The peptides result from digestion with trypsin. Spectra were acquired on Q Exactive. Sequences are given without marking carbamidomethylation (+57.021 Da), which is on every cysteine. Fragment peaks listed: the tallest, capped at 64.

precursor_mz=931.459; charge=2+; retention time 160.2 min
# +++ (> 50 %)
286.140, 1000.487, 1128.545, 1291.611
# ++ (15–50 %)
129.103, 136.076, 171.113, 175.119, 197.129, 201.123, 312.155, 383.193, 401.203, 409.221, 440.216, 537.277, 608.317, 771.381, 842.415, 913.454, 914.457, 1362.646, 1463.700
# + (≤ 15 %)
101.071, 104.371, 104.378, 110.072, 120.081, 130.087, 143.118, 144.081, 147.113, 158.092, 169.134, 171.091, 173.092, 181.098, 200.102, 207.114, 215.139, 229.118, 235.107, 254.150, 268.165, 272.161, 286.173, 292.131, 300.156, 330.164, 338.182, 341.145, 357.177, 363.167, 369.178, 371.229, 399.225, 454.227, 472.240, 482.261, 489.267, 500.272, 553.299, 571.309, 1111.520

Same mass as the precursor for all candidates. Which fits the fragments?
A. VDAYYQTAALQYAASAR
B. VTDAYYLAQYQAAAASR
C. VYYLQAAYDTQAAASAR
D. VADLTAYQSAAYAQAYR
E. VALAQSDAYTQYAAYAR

D, that is, VADLTAYQSAAYAQAYR.

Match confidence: 0.99
Identified fragments: 175.119 -> y1; 338.182 -> y2; 409.221 -> y3; 537.277 -> y4; 608.317 -> y5; 771.381 -> y6; 842.415 -> y7; 913.454 -> y8; 1000.487 -> y9; 1128.545 -> y10; 1291.611 -> y11; 1362.646 -> y12; 1463.700 -> y13; 171.113 -> b2; 286.140 -> b3; 399.225 -> b4; 500.272 -> b5; 571.309 -> b6; 158.092 -> y1-NH3; 1111.520 -> y10-NH3; 482.261 -> b5-H2O; 553.299 -> b6-H2O; 143.118 -> a2; 371.229 -> a4; 173.092 -> internal TA; 197.129 -> internal LT-H2O; 200.102 -> internal AQ; 201.123 -> internal DL-CO; 207.114 -> internal AY-CO; 215.139 -> internal LT; 229.118 -> internal DL; 235.107 -> internal AY; 292.131 -> internal YQ; 300.156 -> internal ADL; 312.155 -> internal DLT-H2O; 330.164 -> internal DLT; 363.167 -> internal AYQ; 401.203 -> internal ADLT; 101.071 -> Q immonium; 136.076 -> Y immonium; 914.457 -> y8 13C